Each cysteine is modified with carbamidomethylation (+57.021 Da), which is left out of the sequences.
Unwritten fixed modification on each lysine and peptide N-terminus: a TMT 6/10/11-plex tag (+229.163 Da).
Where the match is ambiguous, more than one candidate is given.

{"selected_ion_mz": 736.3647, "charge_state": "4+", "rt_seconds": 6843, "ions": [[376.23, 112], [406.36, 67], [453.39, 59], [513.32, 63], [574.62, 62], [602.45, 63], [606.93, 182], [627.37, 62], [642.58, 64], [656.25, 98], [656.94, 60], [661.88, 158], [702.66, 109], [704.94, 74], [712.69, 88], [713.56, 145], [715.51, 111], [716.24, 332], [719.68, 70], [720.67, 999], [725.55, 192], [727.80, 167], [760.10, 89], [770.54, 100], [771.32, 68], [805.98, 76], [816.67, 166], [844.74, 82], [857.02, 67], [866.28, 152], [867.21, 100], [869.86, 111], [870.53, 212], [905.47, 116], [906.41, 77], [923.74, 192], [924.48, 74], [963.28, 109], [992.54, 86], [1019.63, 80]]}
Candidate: DHM[Oxidation]VTMHDVLDAQWLYDNHK (possible, 60%); or DHMVTM[Oxidation]HDVLDAQWLYDNHK (possible, 40%)
Protein match: H/ACA ribonucleoprotein complex subunit DKC1 (DKC1, O60832)
Explained peaks (first sequence):
ion	m/z
y1	376.23
y5++	453.39
y2	513.32
b8++	606.93
y3	627.37
y14+++	661.88
y9++	702.66
b10++	712.69
y10++	760.10
b11++	770.54
b12++	805.98
y11++	816.67
y12-H2O++	857.02
y12++	866.28
b13++	869.86
y5	905.47
y5 isotope	906.41
y13++	923.74
b14++	963.28
b15++	1019.63

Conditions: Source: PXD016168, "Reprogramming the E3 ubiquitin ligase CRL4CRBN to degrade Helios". The biological material was derived from Homo sapiens. Sample conditions: run type: fraction series; strain: Jurkat; material: cells; health: T-cell acute lymphoblastic leukemia cell line; time: 4 hours; tmt channels: vehicle (DMSO) x3, ALV1 1 µM, ALV2 1 µM; fraction: 1. Digestion enzyme: trypsin. The mass spectrometer used was Orbitrap Fusion Lumos, with CID as the fragmentation method. Low-resolution MS/MS; allow 0.5 m/z on fragment masses.